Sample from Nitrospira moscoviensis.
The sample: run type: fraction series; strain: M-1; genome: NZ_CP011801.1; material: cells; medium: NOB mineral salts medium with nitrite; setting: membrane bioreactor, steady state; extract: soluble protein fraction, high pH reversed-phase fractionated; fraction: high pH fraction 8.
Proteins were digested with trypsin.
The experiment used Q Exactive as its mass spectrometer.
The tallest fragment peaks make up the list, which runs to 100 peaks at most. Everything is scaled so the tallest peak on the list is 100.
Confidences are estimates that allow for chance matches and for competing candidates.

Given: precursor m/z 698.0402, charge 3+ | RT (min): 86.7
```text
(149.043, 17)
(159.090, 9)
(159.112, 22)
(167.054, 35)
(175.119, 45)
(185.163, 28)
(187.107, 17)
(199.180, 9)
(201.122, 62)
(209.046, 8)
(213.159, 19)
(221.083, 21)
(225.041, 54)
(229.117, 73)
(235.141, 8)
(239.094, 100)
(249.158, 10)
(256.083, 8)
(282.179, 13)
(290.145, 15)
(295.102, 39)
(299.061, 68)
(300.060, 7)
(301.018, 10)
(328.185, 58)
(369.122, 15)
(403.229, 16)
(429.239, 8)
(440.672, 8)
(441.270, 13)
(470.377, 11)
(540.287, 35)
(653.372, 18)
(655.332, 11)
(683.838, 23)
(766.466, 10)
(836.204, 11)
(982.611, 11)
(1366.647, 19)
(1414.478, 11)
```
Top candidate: DLVLVSVGGDQDQLLHLDR (0.90)
PTMs: none; Monoisotopic mass: 2091.0960 Da; Precursor error: +1.3 ppm; Explained intensity: 47%; Bonds covered: 10 of 18; Taxon: Nitrospira moscoviensis; Precursor neutral mass: 2091.099 Da; Order not shown by the fragments: D1-L2, V5-V7, G9-L14
Identified fragments: 229.117 [b2], 201.122 [a2], 328.185 [b3], 175.119 [y1], 540.287 [y4], 185.163 [internal LV-CO], 683.838 [y12 2+], 159.112 [internal VS-CO], 213.159 [internal LV], 653.372 [y5], 187.107 [internal VS], 403.229 [y3], 290.145 [y2], 441.270 [b4], 655.332 [y11 2+]